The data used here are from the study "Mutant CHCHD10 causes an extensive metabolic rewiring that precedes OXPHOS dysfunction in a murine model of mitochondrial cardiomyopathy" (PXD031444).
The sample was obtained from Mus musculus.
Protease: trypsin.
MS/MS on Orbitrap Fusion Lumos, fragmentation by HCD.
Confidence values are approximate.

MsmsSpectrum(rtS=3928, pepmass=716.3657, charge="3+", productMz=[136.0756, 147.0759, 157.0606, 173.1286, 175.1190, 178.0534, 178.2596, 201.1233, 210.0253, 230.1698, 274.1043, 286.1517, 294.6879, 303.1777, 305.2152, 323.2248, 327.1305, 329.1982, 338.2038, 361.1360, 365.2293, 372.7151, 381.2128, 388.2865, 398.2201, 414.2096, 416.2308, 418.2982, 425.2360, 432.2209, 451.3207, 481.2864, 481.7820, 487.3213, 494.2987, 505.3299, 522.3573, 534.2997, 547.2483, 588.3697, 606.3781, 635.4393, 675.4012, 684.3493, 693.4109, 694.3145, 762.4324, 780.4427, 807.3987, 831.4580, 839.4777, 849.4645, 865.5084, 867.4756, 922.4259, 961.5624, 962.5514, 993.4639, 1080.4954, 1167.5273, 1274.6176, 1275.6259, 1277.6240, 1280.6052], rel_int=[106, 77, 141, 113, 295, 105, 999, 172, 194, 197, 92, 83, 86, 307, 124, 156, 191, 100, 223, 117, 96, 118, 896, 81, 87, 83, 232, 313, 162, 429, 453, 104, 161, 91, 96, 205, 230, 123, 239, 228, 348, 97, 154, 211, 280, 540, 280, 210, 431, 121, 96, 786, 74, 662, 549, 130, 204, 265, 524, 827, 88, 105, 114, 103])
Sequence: [TMTpro]-LSTSSSISSADLFDEQR (99%)
Precursor error: +1.8 ppm
Backbone bonds with an ion: 16 of 16
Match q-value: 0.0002
Protein: ADP-ribosylation factor GTPase-activating protein 3 (Arfgap3, Q9D8S3)
Protein positions: 457-473
Organism: Mus musculus
Residues the ladder does not order: none
Peak annotations: internal SI-CO (173.1286) | y(1) (175.1190) | internal SI (201.1233) | internal SAD (274.1043) | y(2)-NH3 (286.1517) | y(2) (303.1777) | whole tag (305.2152) | internal SSAD (361.1360) | y(3)-H2O (414.2096) | b(1) (418.2982) | y(3) (432.2209) | b(2)-H2O (487.3213) | b(2) (505.3299) | y(4) (547.2483) | b(3)-H2O (588.3697) | b(3) (606.3781) | b(4)-H2O (675.4012) | b(4) (693.4109) | y(5) (694.3145) | b(5)-H2O (762.4324) | b(5) (780.4427) | y(6) (807.3987) | a(6) (839.4777) | b(6)-H2O (849.4645) | b(6) (867.4756) | y(7) (922.4259) | b(7)-H2O (962.5514) | y(8) (993.4639) | y(9) (1080.4954) | y(10) (1167.5273) | y(11) (1280.6052)